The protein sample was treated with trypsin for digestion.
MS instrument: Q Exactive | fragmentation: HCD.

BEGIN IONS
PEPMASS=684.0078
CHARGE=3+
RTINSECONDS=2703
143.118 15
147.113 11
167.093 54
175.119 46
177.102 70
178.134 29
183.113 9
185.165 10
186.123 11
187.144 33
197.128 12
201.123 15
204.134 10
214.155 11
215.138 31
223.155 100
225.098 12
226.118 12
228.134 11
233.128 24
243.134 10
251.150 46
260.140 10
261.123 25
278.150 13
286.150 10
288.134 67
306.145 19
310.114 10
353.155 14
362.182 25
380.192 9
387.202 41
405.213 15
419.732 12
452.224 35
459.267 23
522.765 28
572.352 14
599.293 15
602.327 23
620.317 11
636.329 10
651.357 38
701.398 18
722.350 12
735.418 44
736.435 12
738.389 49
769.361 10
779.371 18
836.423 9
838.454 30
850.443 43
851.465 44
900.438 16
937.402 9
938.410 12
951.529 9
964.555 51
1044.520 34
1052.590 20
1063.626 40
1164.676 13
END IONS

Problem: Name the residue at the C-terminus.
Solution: Arginine, R.

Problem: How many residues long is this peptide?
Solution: The peptide is 17 residues long.

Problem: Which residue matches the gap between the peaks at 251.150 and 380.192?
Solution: gap=129.042; residue=glutamate (E); residue mass=129.043

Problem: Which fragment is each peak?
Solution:
| m/z | ion |
|---|---|
| 175.12 | y(1) |
| 459.27 | y(4) |
| 572.35 | y(5) |
| 735.42 | y(6) |
| 850.44 | y(7) |
| 1044.52 | y(8) |
| 522.77 | y(8)++ |
| 636.33 | y(10)++ |
| 722.35 | y(12)++ |
| 900.44 | y(15)++ |
| 251.15 | b(2) |
| 380.19 | b(3) |
| 779.37 | b(7) |
| 286.15 | y(2)-NH3 |
| 362.18 | b(3)-H2O |
| 223.16 | a(2) |

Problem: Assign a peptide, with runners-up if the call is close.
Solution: HIEINGDNLH[+57.0215]DYLGVQR (prob. 0.90)

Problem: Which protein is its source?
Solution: Lon protease (lon, P0A9M0), residues 567 to 583.

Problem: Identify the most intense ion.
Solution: Peak at m/z 223.155, assigned a(2): the first 2 residues (HI), charge 1+, minus CO.

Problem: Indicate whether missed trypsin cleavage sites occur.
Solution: No.